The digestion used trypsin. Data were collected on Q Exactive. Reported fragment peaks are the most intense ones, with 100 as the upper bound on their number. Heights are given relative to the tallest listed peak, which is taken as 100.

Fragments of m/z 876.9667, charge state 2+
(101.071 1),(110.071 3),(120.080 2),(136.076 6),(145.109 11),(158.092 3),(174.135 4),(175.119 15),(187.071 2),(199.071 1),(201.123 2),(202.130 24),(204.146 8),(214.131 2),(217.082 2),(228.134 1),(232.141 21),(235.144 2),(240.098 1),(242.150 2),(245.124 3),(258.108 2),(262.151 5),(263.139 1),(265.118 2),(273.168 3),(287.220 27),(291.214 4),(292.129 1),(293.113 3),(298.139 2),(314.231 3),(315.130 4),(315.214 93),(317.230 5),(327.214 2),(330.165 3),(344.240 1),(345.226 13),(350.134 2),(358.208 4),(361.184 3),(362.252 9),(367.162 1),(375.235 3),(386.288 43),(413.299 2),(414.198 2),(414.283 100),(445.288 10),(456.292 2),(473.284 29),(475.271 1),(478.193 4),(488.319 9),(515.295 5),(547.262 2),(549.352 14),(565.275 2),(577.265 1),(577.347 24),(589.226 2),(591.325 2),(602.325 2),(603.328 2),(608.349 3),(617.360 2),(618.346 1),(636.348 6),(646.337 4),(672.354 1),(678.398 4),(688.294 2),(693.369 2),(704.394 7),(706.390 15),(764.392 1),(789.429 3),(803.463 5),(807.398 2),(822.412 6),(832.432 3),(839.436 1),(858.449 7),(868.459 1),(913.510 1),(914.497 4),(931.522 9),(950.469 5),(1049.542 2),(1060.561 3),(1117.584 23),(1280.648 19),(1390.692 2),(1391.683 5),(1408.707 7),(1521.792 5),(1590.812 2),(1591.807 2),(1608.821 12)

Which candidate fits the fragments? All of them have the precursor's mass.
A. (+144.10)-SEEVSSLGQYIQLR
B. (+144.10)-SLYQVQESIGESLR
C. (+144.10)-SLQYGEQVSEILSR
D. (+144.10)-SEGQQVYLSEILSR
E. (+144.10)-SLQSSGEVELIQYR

Option C: (+144.10)-SLQYGEQVSEILSR.

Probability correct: 99%
What each peak is: 175.12 = y1+ | 262.15 = y2+ | 375.24 = y3+ | 488.32 = y4+ | 617.36 = y5+ | 704.39 = y6+ | 803.46 = y7+ | 931.52 = y8+ | 1060.56 = y9+ | 1117.58 = y10+ | 1280.65 = y11+ | 1408.71 = y12+ | 1521.79 = y13+ | 232.14 = b1+ | 345.23 = b2+ | 473.28 = b3+ | 636.35 = b4+ | 693.37 = b5+ | 822.41 = b6+ | 950.47 = b7+ | 1049.54 = b8+ | 158.09 = y1-NH3+ | 245.12 = y2-NH3+ | 358.21 = y3-NH3+ | 913.51 = y8-H2O+ | 914.50 = y8-NH3+ | 1390.69 = y12-H2O+ | 1391.68 = y12-NH3+ | 327.21 = b2-H2O+ | 204.15 = a1+ | 317.23 = a2+ | 445.29 = a3+ | 608.35 = a4+ | 868.46 = p-NH3++ | 315.13 = GEQ internal | 330.17 = SEI internal | 350.13 = YGE internal | 414.20 = GEQV internal | 478.19 = QYGE internal | 101.07 = imm(Q) | 136.08 = imm(Y) | 145.11 = whole tag